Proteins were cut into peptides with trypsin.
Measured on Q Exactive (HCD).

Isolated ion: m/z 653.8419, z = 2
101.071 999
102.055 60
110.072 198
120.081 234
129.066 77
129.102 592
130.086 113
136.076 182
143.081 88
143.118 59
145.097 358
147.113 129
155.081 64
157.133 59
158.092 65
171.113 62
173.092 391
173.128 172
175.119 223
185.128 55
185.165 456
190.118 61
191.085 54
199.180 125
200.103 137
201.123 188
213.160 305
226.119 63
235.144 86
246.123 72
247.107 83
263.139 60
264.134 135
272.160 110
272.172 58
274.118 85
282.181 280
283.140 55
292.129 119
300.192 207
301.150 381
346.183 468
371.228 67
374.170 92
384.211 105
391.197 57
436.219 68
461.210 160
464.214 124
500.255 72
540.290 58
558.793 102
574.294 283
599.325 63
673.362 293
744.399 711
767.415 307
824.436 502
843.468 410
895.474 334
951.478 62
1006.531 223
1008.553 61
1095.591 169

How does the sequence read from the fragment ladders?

The neutral mass calculated from the precursor m/z 653.8419 and charge 2+ is 1305.669 Da.

From a start of water plus a proton (19.018), the y ions read from the C-terminal end:
y1 175.119: +156.101 = R
y3 346.183: +171.064 = a gap (could be G + N, in either order)
y4 461.210: +115.027 = D
y5 574.294: +113.084 = L/I
y6 673.362: +99.068 = V
y7 744.399: +71.037 = A
y8 843.468: +99.069 = V
y9 1006.531: +163.063 = Y
From the last y ion to the whole peptide (MH+): 300.15 = a gap that this step does not resolve

From a start of one proton (1.007), the b ions read from the N-terminal end:
b2 173.092: +172.085 = a gap (could be A + T, in either order)
b3 301.150: +128.058 = Q
b4 464.214: +163.064 = Y

So far the sequence reads (172.085 Da)QYVAVLD(171.064 Da)R, with masses in place of the unread parts. Any L could be I.

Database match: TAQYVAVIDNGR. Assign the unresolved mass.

172.085 Da is TA, whose residues add up to 172.085.
171.064 Da is NG, whose residues add up to 171.064.
The peptide's calculated mass is 1305.668 Da.

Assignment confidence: 99%
Annotation: [(175.12, "y1"), (346.18, "y3"), (461.21, "y4"), (574.29, "y5"), (673.36, "y6"), (744.40, "y7"), (843.47, "y8"), (1006.53, "y9"), (173.09, "b2"), (301.15, "b3"), (464.21, "b4"), (158.09, "y1-NH3"), (558.79, "y10-H2O²⁺"), (155.08, "b2-H2O"), (283.14, "b3-H2O"), (145.10, "a2"), (436.22, "a4"), (391.20, "internal QYV"), (101.07, "immonium Q"), (136.08, "immonium Y")]
Further peaks fit a co-eluting peptide: IVSLAGPAVNNPR (2+), giving b2 213.16, y2 272.17, b3 300.19, y4 500.26, y5 599.33, y7 767.42, y8 824.44, y9 895.47, y10 1008.55, y11 1095.59